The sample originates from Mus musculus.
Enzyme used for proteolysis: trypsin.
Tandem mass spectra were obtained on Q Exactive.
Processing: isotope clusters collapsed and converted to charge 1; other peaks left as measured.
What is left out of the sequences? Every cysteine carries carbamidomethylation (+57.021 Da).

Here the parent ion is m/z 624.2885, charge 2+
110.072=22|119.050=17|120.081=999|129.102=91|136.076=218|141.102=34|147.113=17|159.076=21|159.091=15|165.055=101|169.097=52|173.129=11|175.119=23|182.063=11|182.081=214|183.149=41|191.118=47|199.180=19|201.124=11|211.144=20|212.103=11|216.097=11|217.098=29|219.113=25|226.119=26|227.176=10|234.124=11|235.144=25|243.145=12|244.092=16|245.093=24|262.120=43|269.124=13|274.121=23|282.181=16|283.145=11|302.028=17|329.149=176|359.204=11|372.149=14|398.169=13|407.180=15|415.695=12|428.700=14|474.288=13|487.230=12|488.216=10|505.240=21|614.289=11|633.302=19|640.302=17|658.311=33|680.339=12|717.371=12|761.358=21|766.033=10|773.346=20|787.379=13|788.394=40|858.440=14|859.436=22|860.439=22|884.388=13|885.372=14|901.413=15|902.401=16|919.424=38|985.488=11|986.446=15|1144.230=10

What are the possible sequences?
FNKDQQSAFY
Assignment confidence: secure, 99%

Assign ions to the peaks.
immonium F (120.081); immonium Y (136.076); int SA (159.076); y1 (182.081); int AF-CO (191.118); int QS (216.097); int AF (219.113); a2 (234.124); int NK (243.145); int DQ (244.092); b2-NH3 (245.093); b2 (262.120); y2 (329.149); int DQQ (372.149); b7-H2O^2+ (415.695); b4-H2O (487.230); b4-NH3 (488.216); b4 (505.240); b5 (633.302); b6 (761.358); b8-H2O (901.413); b8-NH3 (902.401); b8 (919.424); y8 (986.446)

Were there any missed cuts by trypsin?
Cleavage was missed after K3, for a total of 1.

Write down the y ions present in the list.
y1, y2 and y8.

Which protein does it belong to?
Immunoglobulin G-binding protein A (spa, P38507, Staphylococcus aureus), residues 100 to 109.